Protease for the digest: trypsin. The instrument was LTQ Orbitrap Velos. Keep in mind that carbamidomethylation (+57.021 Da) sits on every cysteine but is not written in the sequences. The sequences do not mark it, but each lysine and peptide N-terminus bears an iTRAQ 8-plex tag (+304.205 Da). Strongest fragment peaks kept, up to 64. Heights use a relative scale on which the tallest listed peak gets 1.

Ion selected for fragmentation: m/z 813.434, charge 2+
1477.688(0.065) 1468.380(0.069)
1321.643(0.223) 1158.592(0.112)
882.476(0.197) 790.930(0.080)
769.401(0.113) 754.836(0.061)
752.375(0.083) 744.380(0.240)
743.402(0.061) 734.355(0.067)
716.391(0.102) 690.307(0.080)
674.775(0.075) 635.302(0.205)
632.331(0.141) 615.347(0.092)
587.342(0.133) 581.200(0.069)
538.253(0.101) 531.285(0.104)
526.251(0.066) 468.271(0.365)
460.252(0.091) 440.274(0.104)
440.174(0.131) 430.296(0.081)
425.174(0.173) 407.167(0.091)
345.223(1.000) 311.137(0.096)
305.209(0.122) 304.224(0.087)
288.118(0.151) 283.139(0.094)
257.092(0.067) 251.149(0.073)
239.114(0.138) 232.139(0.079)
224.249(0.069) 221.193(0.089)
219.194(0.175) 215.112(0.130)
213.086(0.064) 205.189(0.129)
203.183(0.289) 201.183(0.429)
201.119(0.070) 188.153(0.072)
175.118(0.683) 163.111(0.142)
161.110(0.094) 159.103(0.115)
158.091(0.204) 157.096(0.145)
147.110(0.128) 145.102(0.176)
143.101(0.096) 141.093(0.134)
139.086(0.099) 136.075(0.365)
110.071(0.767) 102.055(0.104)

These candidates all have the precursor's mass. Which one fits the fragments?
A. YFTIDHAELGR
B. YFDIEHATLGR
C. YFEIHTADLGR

Option C.

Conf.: firm, 99%
What each peak is: 345.223 y3, 110.071 imm H, 175.118 y1, 136.075 imm Y, 468.271 b1, 744.380 b3, 158.091 y1-NH3, 882.476 y8, 425.174 internal HTAD, 288.118 internal TAD, 632.331 y6, 239.114 internal HT, 587.342 a2, 215.112 y2-NH3, 305.209 cleaved tag, 769.401 y7, 1158.592 y10, 102.055 imm E, 531.285 y5, 440.274 a1, 716.391 a3, 615.347 b2, 460.252 y4, 752.375 y7-NH3, 232.139 y2, 251.149 internal IH